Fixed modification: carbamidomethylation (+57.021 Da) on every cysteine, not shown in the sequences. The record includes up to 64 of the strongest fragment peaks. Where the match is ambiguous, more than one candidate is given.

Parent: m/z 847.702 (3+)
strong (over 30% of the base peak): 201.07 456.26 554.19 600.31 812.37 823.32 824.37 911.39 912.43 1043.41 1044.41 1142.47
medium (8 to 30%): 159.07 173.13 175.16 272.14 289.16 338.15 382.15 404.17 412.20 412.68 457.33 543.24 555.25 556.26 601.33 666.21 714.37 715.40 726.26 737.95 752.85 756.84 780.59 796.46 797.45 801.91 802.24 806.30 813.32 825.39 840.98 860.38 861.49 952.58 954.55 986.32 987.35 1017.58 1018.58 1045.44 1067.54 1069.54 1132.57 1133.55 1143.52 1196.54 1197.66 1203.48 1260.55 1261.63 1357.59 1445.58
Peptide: DHESSQQVWSSQVGYPGDSEYR
Certainty: 0.99
Monoisotopic mass: 2540.0840 Da
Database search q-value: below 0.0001
Organism: Trichodesmium erythraeum
Assignments: W immonium (159.07) | y1 (175.16) | y2 (338.15) | b3 (382.15) | y7++ (412.20) | b8++ (456.26) | y4 (554.19) | b6-H2O (666.21) | y6 (726.26) | y7-NH3 (806.30) | b7 (812.37) | y7 (823.32) | y7 isotope (824.37) | b8 (911.39) | b8 isotope (912.43) | y8 (986.32) | y9 (1043.41) | y9 isotope (1044.41) | y10 (1142.47) | y10 isotope (1143.52) | y12 (1357.59)

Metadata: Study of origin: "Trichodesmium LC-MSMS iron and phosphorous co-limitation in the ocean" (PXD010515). The sample material stems from Trichodesmium erythraeum IMS101. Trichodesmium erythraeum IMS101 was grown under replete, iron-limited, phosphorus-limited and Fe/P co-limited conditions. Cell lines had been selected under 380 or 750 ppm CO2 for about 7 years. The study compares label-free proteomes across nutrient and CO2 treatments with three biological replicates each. Sample details: strain: IMS101. The proteins underwent trypsin digestion. The mass spectrometer was Orbitrap Fusion. Fragments were measured at unit resolution, so match them within 0.5 m/z.